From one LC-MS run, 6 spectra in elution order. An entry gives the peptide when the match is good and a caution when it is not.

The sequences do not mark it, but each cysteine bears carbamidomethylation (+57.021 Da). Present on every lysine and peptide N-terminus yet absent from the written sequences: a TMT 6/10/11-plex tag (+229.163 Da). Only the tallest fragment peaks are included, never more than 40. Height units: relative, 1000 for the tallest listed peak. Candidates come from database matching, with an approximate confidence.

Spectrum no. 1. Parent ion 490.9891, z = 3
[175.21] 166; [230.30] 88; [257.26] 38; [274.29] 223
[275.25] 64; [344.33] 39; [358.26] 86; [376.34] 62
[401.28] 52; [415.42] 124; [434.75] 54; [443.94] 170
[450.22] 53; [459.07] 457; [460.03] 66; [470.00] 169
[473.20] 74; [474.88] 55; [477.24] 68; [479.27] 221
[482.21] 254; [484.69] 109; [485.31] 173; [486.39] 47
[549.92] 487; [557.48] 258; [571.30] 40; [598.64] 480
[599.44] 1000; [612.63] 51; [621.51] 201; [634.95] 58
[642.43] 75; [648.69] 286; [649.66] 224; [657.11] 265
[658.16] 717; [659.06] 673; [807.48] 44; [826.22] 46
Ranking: {"AGVKNVAVVR": 0.80, "something else": 0.20}
Fragment assignments:
175.21,y(1)
257.26,y(2)-NH3
274.29,y(2)
358.26,b(2)
485.31,p-H2O 3+
549.92,b(7) 2+
557.48,y(8) 2+
599.44,b(8) 2+

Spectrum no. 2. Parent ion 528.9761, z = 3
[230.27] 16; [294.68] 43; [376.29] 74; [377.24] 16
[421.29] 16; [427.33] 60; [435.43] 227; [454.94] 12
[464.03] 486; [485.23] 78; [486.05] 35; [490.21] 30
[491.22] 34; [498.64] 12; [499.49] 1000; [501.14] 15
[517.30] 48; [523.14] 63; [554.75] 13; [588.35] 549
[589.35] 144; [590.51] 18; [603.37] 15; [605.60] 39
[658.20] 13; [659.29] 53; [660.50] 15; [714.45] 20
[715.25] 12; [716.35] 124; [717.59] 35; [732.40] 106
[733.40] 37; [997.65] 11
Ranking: {"LFANGPPADPK": 0.55, "LFANGPPAPDK": 0.10, "something else": 0.35}
Fragment assignments for the leading candidate:
294.68,y(3) 2+
376.29,y(1)
377.24,y(1) 13C
427.33,y(6) 2+
464.03,b(7) 2+
499.49,b(8) 2+
523.14,p-H2O 3+
588.35,y(3)
589.35,y(3) 13C
605.60,b(10) 2+
659.29,y(4)
732.40,b(5)
733.40,b(5) 13C

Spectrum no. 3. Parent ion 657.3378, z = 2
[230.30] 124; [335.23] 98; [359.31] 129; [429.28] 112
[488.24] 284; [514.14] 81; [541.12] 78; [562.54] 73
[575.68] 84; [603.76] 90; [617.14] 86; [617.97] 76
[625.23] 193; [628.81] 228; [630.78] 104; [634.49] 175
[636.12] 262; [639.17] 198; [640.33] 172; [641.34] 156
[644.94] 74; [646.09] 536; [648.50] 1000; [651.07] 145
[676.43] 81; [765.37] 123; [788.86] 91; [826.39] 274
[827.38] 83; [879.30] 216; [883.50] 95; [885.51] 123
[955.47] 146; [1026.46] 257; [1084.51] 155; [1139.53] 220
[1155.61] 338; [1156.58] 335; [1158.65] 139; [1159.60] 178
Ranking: {"EEYNNFLR": 0.95}
Chemical formula: C56[13C]4H89N14[15N]O18
Calculated monoisotopic mass: 1312.6615 Da
Precursor mass error: -0.3 ppm
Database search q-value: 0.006
Fragment assignments:
359.31,b(1)
488.24,b(2)
648.50,p-H2O 2+
765.37,b(4)
826.39,y(6)
827.38,y(6) 13C
879.30,b(5)
955.47,y(7)
1026.46,b(6)
1139.53,b(7)

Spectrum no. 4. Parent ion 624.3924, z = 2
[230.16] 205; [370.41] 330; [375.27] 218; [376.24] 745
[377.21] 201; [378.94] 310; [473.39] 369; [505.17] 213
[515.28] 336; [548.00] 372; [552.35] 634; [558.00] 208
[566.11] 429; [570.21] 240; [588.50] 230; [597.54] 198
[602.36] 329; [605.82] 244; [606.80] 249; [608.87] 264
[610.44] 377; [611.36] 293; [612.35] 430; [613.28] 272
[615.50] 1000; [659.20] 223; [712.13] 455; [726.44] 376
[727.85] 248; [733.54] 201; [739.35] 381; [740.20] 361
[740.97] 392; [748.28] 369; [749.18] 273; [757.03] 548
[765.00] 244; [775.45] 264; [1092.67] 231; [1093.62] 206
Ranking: no peptide assigned

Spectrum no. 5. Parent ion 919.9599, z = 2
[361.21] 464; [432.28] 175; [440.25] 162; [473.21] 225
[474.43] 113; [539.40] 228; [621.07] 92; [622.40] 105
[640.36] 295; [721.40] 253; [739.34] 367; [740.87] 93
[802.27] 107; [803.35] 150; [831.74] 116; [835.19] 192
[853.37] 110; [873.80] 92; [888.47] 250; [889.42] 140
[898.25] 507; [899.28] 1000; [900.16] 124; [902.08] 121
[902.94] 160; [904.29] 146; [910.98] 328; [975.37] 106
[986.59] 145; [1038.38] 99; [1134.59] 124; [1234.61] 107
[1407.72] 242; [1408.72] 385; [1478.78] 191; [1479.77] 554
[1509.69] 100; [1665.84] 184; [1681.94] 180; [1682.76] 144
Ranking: unassigned

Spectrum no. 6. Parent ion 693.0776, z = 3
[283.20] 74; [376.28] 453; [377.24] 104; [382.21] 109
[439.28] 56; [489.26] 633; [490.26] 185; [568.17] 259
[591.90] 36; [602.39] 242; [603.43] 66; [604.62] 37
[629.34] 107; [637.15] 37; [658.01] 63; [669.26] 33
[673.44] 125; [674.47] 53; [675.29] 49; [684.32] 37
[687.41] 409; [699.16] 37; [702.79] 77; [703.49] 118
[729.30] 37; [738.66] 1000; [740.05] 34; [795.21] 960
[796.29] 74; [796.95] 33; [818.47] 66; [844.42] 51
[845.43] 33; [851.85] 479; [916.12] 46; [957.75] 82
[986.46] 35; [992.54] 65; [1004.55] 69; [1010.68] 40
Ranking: {"LLCLDLGQDFAIIK": 0.99}
Chemical formula: C90[13C]8H163N19[15N]2O25S
Calculated monoisotopic mass: 2076.2059 Da
Precursor mass error: +2.4 ppm
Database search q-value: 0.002
Fragment assignments:
376.28,y(1)
377.24,y(1) 13C
489.26,y(2)
490.26,y(2) 13C
602.39,y(3)
603.43,y(3) 13C
629.34,b(9) 2+
673.44,y(4)
674.47,y(4) 13C
687.41,p-H2O 3+
702.79,b(10) 2+
738.66,b(11) 2+
795.21,b(12) 2+
844.42,b(5)
845.43,b(5) 13C
851.85,b(13) 2+

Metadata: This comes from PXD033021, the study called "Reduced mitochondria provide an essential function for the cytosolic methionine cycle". The specimen is from Paratrimastix pyriformis. The sample: material: cells; tmt channels: differential centrifugation subcellular fractions (LOPIT). The digesting enzyme was trypsin. Tandem mass spectra were obtained on Orbitrap Fusion by means of CID fragmentation. The fragment scans are low resolution (about ±0.5 m/z).